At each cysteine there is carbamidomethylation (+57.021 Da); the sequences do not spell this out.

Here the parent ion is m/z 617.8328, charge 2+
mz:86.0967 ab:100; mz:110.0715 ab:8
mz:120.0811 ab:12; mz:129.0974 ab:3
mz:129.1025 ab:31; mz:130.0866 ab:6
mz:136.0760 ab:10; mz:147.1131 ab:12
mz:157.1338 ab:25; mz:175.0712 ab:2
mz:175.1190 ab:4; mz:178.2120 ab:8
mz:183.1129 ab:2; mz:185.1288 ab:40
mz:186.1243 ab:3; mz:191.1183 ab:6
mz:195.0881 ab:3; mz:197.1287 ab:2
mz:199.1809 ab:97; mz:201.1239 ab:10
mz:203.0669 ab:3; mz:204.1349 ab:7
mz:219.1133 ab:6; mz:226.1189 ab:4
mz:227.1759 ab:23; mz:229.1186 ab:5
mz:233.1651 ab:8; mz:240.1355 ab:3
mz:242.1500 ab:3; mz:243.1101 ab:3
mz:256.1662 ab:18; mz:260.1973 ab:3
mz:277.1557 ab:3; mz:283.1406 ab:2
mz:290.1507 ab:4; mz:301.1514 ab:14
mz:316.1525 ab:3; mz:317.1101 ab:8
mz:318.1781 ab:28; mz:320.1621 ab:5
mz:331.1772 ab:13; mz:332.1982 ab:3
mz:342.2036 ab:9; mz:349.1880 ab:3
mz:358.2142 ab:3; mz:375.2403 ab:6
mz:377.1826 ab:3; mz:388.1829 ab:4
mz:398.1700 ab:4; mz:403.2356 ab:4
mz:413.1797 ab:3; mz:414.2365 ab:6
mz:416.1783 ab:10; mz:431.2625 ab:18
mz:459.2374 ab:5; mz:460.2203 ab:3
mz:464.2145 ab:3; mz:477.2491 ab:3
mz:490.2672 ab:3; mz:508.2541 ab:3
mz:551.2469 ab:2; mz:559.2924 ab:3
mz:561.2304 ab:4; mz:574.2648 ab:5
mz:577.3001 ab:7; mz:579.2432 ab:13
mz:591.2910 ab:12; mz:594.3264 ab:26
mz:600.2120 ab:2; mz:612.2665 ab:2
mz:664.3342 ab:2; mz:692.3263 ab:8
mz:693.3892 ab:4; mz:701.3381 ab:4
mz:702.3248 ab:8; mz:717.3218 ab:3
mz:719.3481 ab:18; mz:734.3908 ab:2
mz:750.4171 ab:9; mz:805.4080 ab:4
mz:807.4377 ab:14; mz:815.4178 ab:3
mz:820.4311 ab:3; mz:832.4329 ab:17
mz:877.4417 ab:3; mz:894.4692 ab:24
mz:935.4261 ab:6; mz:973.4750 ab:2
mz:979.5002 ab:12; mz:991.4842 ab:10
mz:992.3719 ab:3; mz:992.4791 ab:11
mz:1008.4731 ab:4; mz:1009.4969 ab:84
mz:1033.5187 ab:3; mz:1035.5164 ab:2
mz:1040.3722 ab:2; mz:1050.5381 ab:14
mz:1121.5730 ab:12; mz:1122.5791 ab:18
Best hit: IAAFIQNQW[Oxidation]K (confidence 99%)
Modified residues: oxidation on W9; Calculated mass: 1233.6506 Da; Precursor error: +0.4 ppm; Bond coverage: 9 of 9; Precursor neutral mass: 1233.651 Da; Residues whose order the peaks leave open: none
Labelled peaks: y1 147.1131; y2 349.1880; y3 477.2491; y4 591.2910; y5 719.3481; y6 832.4329; y7 979.5002; y8 1050.5381; y9 1121.5730; b2 185.1288; b3 256.1662; b4 403.2356; y1-H2O 129.1025; y1-NH3 130.0866; y2-H2O 331.1772; y3-H2O 459.2374; y3-NH3 460.2203; y4-NH3 574.2648; y5-NH3 702.3248; y8-NH3 1033.5187; a2 157.1338; a4 375.2403; internal-AAF 290.1507; internal-AFI 332.1982; immonium L/I 86.0967; immonium F 120.0811

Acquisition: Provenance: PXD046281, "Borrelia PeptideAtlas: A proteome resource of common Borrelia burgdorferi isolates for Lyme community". Organism(s): Borreliella burgdorferi. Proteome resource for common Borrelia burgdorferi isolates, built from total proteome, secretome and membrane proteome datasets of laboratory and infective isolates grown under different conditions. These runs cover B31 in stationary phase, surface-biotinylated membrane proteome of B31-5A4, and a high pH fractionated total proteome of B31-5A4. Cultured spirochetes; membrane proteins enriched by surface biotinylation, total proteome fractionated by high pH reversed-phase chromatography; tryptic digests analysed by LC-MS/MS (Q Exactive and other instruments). The sample: run type: fraction series; strain: B31-5A4; extract: total proteome, high pH reversed-phase fractionation; fraction: fraction 2.